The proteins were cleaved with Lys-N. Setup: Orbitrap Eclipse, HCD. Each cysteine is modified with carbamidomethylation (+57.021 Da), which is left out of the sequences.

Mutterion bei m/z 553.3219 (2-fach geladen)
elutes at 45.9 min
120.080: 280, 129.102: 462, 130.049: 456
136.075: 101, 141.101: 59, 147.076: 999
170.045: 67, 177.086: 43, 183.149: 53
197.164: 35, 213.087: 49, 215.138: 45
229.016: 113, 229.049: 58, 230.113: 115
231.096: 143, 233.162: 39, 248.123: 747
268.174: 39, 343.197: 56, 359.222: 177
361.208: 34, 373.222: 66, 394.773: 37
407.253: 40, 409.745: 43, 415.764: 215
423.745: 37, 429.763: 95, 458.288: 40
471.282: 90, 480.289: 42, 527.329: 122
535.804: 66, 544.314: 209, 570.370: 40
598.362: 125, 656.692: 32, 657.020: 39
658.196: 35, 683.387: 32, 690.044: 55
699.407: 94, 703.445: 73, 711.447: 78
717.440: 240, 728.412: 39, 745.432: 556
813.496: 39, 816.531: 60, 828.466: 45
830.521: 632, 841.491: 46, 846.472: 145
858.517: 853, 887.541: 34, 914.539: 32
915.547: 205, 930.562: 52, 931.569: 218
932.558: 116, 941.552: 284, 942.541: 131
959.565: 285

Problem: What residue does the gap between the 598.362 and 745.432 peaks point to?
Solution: Gap: 147.070 | Match: phenylalanine (F) | Residue mass: 147.068

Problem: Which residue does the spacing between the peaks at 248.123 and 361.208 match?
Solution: Gap: 113.085 | Match: leucine or isoleucine (L/I) | Residue mass: 113.084

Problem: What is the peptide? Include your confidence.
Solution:
1) KRLEAFLTQ (high, 99%)

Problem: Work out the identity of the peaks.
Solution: 147.076 (y1), 248.123 (y2), 361.208 (y3), 527.329 (b4), 598.362 (b5), 745.432 (b6), 373.222 (b6++), 858.517 (b7), 429.763 (b7++), 959.565 (b8), 480.289 (b8++), 130.049 (y1-NH3), 230.113 (y2-H2O), 231.096 (y2-NH3), 343.197 (y3-H2O), 268.174 (b2-NH3), 728.412 (b6-NH3), 841.491 (b7-NH3), 941.552 (b8-H2O), 942.541 (b8-NH3), 471.282 (b8-H2O++), 570.370 (a5), 717.440 (a6), 830.521 (a7), 931.569 (a8), 544.314 (precursor-H2O++), 215.138 (internal LT), 120.080 (immonium F)

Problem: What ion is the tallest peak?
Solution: The peak at m/z 147.076 is the ion y1, which here means the last residue (Q), charge 1+.

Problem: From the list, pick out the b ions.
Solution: b4, b5, b6, b7 and b8.

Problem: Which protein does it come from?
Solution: Dual specificity mitogen-activated protein kinase kinase 1 (MAP2K1, Q02750), residues 48 to 56; number of other genes with the same peptide: 1.

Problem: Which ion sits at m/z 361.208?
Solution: The identity of the m/z 361.208 peak is y3: the last 3 residues (LTQ), charge 1+.